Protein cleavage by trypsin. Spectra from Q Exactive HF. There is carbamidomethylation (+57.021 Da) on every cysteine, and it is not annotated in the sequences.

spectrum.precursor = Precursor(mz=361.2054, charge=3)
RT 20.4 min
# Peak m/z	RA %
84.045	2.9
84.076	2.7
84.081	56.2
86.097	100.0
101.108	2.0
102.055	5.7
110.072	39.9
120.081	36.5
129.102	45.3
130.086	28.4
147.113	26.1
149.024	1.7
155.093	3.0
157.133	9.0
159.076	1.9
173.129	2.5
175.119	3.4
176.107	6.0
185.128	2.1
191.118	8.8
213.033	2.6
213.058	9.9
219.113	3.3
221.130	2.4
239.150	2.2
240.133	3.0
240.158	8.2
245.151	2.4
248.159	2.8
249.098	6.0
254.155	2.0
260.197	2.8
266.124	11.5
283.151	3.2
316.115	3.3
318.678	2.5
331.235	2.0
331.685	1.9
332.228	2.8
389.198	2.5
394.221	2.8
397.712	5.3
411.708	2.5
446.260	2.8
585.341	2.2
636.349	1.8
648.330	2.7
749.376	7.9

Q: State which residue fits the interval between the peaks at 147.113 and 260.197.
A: Here the gap is 113.084, a match for leucine or isoleucine (L/I) with its residue mass of 113.084.

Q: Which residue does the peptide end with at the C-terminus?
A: That is lysine (K).

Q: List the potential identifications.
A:
* HQKLEDALK	confident

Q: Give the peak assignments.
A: 84.045: imm E-H2O, 84.081: imm K-NH3, 86.097: imm L/I, 101.108: imm K, 102.055: imm E, 110.072: imm H, 129.102: y1-H2O, 130.086: y1-NH3, 147.113: y1, 157.133: AL-CO internal, 185.128: AL internal, 245.151: b4-H2O^2+, 249.098: b2-NH3, 254.155: b4^2+, 260.197: y2, 266.124: b2, 316.115: EDA internal, 318.678: b5^2+, 331.235: y3, 394.221: b3, 411.708: b7^2+, 446.260: y4, 636.349: b5

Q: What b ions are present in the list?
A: b2, b3, b4, b5 and b7.

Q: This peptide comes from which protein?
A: SH3 domain-containing protein (DPMN_194384, A0A9D3XYY4), residues 388 to 396 (shared; other genes: 1).

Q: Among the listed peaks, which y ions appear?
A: y1, y2, y3 and y4.

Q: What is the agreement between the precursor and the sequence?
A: The calculated m/z equals 361.2049; accordingly, the error equals +1.5 ppm.